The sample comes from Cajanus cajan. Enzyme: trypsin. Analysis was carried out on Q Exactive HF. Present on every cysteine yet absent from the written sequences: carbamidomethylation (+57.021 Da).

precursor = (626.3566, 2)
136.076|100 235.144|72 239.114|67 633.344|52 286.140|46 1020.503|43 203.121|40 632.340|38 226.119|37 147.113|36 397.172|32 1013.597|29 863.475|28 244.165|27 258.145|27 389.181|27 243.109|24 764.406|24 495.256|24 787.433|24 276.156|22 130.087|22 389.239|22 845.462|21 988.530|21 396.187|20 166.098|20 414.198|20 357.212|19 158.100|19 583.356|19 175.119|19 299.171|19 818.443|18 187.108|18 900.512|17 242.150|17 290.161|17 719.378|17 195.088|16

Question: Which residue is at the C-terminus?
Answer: Lysine, K.

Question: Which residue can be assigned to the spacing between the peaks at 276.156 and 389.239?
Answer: Peak-to-peak difference 113.083; matches leucine or isoleucine (L/I), residue mass 113.084.

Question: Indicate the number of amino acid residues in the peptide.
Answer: A total of 12 residues.

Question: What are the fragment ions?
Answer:
y1-NH3: 130.087
y1: 147.113
b2: 239.114
int(NAG): 243.109
y2-H2O: 258.145
y2: 276.156
int(INA): 299.171
y3: 389.239
b8: 764.406
y8: 787.433
b9-H2O: 845.462
b9: 863.475
y9: 900.512
y10: 1013.597

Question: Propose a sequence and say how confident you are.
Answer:
* HTLINAGGVLEK: near certain

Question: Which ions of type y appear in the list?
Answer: y1, y2, y3, y8, y9 and y10.